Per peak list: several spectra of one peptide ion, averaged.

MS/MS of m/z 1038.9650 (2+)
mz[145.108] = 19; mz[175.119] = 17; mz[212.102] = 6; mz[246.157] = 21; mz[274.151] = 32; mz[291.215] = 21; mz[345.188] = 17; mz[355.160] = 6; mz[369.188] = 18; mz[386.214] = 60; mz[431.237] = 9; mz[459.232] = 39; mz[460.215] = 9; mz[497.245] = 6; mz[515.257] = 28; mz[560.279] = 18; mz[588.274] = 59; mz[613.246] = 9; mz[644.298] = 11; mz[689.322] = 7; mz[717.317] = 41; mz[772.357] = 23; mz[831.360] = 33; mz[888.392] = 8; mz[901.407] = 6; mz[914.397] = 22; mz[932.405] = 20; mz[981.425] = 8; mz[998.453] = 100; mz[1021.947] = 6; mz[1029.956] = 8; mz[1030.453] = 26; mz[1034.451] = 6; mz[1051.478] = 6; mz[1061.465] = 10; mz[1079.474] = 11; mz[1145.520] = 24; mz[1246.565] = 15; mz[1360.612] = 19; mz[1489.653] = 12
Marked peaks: 175.119 [y1 +R] | 386.214 [y3 +PN] | 515.257 [y4 +E] | 644.298 [y5 +E] | 772.357 [y6 +Q] | 901.407 [y7 +E] | 998.453 [y8 +P] | 1145.520 [y9 +F] | 1246.565 [y10 +T] | 1360.612 [y11 +N] | 1489.653 [y12 +E] | 274.151 [b1 +(itraq4)-E] | 345.188 [b2 +A] | 459.232 [b3 +N] | 588.274 [b4 +E] | 717.317 [b5 +E] | 831.360 [b6 +N] | 932.405 [b7 +T] | 1079.474 [b8 +F] | 369.188 [y3-NH3] | 497.245 [y4-H2O] | 981.425 [y8-NH3] | 914.397 [b7-H2O] | 1061.465 [b8-H2O] | 246.157 [a1] | 431.237 [a3] | 560.279 [a4] | 689.322 [a5] | 1051.478 [a8] | 1029.956 [prec-H2O++] | 1030.453 [prec-NH3++] | 212.102 [internal-PN] | 355.160 [internal-PEQ] | 460.215 [internal-NTFP] | 613.246 [internal-PEQEE] | 145.108 [whole tag]
Rank 1: (itraq4)-EANEENTFPEQEEPNR [very high]
Modifications: an iTRAQ 4-plex tag on the N-terminus; Molecular formula: C83[13C]3H129N24[15N]O35; Monoisotopic mass: 2075.9154 Da; Share of listed intensity explained: 95%; Protein: Cytoadherence-linked asexual protein 3.1 (CLAG3.1, O77310); Residues: 424-439; Order not shown by the fragments: P14-N15

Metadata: The sample was obtained from Plasmodium falciparum. How were the ions fragmented? By HCD.